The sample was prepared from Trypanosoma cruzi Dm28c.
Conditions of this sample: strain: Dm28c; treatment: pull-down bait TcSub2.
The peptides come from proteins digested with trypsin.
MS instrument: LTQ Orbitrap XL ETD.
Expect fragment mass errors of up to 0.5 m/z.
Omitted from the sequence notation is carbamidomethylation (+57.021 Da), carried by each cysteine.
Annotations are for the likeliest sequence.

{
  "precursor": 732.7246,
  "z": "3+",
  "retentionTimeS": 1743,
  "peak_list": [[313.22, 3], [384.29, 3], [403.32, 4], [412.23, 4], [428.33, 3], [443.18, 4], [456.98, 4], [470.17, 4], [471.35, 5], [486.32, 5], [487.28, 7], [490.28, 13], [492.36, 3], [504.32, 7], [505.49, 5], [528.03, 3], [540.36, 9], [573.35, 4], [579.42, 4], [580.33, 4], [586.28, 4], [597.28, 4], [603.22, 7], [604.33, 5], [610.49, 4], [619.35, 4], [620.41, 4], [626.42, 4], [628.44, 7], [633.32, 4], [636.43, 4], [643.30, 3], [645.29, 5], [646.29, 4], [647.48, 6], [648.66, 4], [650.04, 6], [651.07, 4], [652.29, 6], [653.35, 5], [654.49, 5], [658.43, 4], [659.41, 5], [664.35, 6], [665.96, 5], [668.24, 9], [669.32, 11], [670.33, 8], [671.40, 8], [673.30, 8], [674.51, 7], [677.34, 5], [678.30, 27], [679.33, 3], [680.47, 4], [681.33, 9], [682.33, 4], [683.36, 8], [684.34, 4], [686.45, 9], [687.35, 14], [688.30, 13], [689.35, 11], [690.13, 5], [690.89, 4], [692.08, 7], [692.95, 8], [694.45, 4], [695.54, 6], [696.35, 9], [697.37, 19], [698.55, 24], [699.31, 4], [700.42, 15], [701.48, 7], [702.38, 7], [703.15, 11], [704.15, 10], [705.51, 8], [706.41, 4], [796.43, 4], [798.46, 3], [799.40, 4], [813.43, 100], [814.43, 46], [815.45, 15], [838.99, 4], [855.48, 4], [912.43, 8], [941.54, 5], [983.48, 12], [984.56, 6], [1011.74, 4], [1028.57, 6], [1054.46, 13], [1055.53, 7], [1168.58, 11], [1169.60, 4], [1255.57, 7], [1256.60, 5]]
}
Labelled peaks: 490.28 = y(5)+, 603.22 = y(6)+, 813.43 = y(8)+, 941.54 = y(9)+, 1028.57 = y(10)+, 412.23 = b(4)+, 540.36 = b(5)+, 597.28 = b(6)+, 798.46 = b(9)+, 855.48 = b(10)+, 912.43 = b(11)+, 983.48 = b(12)+, 1054.46 = b(13)+, 1168.58 = b(14)+, 1255.57 = b(15)+, 586.28 = y(6)-NH3+, 796.43 = y(8)-NH3+, 313.22 = a(3)+, 814.43 = y(8)+ iso1, 984.56 = b(12)+ iso1, 1055.53 = b(13)+ iso1, 1169.60 = b(14)+ iso1, 1256.60 = b(15)+ iso1
Suggested sequence: RLAAQGGGSGGAANSKPLLSGGNR
Posterior probability: 99%
Modifications: none | Formula: C89H154N34O31 | Monoisotopic mass: 2195.1519 Da | Intensity explained: 36% | Bonds covered: 13 of 23 | Source protein: Putative ras-related protein RAB1A (C4B63_45g134, A0A2V2V7W0) | Position in protein: 172-195 | Taxon: Trypanosoma cruzi | Measured neutral mass: 2195.152 Da